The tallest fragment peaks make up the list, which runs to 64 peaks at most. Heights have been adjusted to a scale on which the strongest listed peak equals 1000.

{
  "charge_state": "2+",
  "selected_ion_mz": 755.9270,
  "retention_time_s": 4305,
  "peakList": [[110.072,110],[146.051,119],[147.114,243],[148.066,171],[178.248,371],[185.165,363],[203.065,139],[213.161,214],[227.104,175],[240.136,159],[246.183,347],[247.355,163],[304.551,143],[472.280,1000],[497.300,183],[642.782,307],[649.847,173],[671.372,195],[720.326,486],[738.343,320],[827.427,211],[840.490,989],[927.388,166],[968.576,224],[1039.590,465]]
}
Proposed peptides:
* VLSDQKPSAIPEVK (90%)
Modified residues: none | Elemental formula: C67H115N17O22 | Share of listed intensity explained: 61% | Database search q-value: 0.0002 | From protein: 26S proteasome non-ATPase regulatory subunit 2 (rpn-1, Q9GZH5) | Position in protein: 500-513 | Organism: Caenorhabditis elegans | Measured neutral mass: 1509.839 Da
Ions assigned: y1 = 147.11, a2 = 185.17, SD internal = 203.07, b2 = 213.16, PE internal = 227.10, y2 = 246.18, y4 = 472.28, y12++ = 649.85, b6 = 671.37, y8 = 840.49, y9 = 968.58, b10 = 1039.59

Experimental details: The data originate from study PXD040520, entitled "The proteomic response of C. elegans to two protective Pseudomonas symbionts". Sample source (organism): Caenorhabditis elegans. Sample details: material: whole body; genotype: wild type; treatment: Pseudomonas lurida MYb11; time: 12 h post L4 (young adult); medium: peptone-free medium plates. Cleavage enzyme: trypsin. Precursors were fragmented using HCD; instrument: Orbitrap Fusion Lumos.